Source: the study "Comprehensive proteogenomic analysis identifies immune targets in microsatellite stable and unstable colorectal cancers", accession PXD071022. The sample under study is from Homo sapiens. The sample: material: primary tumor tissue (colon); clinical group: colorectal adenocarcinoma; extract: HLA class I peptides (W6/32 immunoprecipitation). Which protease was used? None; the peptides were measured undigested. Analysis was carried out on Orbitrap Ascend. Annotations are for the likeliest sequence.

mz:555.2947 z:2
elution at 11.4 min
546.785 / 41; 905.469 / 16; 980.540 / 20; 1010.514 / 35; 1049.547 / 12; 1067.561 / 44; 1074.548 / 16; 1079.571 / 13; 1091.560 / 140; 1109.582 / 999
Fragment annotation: 980.540 is y(8), 905.469 is b(7), 546.785 is precursor-NH3^2+, 1109.582 is precursor
Putative peptide: ERYRSGRSV
How sure: 90%
Error: +1.0 ppm
Backbone bonds with an ion: 2 of 8
Source protein: TOM1-like protein 2 (TOM1L2, Q6ZVM7)
Position in protein: 306-314
Observed mass: 1108.575 Da
Residues whose order the peaks leave open: R2-R7, S8-V9